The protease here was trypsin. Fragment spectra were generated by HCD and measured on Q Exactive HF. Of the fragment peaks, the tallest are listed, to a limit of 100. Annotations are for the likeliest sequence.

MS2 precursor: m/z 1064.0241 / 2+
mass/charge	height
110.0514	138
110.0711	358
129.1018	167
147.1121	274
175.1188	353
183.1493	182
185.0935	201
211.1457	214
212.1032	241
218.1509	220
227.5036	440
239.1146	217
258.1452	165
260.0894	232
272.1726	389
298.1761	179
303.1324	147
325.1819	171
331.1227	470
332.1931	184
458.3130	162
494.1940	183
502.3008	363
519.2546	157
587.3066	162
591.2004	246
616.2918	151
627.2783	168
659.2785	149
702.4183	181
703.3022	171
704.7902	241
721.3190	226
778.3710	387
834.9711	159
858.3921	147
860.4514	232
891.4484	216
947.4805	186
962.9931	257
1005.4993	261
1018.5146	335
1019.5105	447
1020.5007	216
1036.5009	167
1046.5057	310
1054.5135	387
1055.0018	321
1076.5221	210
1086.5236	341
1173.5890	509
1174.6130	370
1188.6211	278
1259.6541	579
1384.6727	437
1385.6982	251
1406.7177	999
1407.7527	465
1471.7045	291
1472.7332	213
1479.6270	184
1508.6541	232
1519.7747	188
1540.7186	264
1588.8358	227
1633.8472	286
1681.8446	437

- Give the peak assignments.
  147.1121 (y1 +K); 218.1509 (y2 +A); 502.3008 (y5 +GNL); 702.4183 (y7 +SI); 1188.6211 (y11); 1259.6541 (y12 +A); 1406.7177 (y13 +F); 1633.8472 (y15 +NI); 962.9931 (y18++ +GAY); 1020.5007 (y19++ +D); 260.0894 (b3 +SDG); 331.1227 (b4 +A); 494.1940 (b5 +Y); 721.3190 (b7 +NI); 129.1018 (y1-H2O); 591.2004 (b6-NH3); 703.3022 (b7-H2O); 303.1324 (a4); 1055.0018 (parent-H2O++); 258.1452 (SIG internal)

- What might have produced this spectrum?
  - SDGAYNIFANDKESIGNLAK (99%)

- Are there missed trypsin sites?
  The peptide has 1, after K12.